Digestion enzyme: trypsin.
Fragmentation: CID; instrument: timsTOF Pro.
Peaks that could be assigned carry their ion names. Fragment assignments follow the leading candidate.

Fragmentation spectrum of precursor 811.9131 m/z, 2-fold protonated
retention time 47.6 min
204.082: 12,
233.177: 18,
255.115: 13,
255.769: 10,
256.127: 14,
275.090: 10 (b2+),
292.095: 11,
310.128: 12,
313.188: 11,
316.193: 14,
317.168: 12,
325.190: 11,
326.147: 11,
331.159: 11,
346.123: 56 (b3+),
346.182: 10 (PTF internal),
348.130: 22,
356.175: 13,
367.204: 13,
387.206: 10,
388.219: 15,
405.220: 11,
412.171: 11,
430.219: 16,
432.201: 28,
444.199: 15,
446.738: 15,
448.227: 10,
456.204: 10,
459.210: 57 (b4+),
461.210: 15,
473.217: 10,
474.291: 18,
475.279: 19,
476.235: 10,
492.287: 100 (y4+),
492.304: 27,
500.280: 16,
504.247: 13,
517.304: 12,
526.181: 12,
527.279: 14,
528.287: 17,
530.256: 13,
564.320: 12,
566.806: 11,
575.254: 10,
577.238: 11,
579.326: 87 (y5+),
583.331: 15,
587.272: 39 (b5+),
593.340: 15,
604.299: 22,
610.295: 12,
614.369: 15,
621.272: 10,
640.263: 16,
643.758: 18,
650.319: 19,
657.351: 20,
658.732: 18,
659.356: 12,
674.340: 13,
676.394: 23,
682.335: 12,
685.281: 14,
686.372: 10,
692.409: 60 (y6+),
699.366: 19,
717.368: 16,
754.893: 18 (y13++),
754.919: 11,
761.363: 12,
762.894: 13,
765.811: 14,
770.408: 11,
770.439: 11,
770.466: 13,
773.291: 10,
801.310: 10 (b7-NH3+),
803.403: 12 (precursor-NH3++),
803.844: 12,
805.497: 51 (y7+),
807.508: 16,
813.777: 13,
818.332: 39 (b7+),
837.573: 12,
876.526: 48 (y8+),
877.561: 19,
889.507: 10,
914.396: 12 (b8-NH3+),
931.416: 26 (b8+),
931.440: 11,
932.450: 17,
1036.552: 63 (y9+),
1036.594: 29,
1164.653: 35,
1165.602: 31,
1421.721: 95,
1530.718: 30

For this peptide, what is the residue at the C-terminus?
K = lysine.

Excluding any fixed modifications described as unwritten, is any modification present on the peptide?
Reportable modification: yes; carbamidomethylation on the N-terminus, carbamidomethylation on C2 and carbamidomethylation on C6.

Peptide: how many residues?
A total of 14 residues.

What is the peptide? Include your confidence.
[Carbamidomethyl]-GC[Carbamidomethyl]ALQC[Carbamidomethyl]AILSPTFK
Conf.: 0.90
Runners-up: n/a

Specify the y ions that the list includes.
y4, y5, y6, y7, y8, y9 and y13.

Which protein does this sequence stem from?
Heat shock 70 kDa protein 14 (HSP70-14, Q9S7C0), residues 372 to 385 (not unique: other genes encoding it, 7).

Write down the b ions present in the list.
b2, b3, b4, b5, b7 and b8.

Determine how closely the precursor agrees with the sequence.
m/z calculated: 811.9051. Resulting error: +9.9 ppm.